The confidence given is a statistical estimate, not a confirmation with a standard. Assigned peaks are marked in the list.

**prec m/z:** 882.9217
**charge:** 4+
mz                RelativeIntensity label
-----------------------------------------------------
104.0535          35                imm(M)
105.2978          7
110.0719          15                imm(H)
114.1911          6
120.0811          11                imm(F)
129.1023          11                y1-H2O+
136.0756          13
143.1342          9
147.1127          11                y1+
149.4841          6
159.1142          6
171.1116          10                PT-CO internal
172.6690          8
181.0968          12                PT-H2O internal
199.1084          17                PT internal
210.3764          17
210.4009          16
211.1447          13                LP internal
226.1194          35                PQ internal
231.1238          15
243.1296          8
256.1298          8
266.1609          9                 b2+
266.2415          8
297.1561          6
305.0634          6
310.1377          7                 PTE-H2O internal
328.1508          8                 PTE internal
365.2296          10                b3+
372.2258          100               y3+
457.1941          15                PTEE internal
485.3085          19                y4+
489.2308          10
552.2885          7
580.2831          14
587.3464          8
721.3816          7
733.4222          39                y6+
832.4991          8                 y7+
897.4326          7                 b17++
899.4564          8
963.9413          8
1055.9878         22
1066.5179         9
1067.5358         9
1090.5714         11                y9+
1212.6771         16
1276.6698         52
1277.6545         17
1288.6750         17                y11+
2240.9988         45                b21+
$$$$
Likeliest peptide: KHVWAGAGSVNESGHEFMANMPTEEVFTLPQK [90%]
Formula: C156H234N42O48S2
Calculated monoisotopic mass: 3527.6602 Da
Share of listed intensity explained: 59%
Cleavages seen: 10 of 31
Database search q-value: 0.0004
Protein match: Aminopeptidase AmpS (ampS, P39762)
Position in protein: 226-257
Precursor neutral mass: 3527.658 Da
Residues the ladder does not order: K1-H2, W4-F17, M18-M21, P22-T23, F27-T28, P30-Q31

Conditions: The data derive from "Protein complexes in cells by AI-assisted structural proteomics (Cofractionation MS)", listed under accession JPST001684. Sample origin: Bacillus subtilis subsp. subtilis str. 168. Conditions of this sample: strain: 168. enzyme=trypsin. Spectra were acquired on Q Exactive.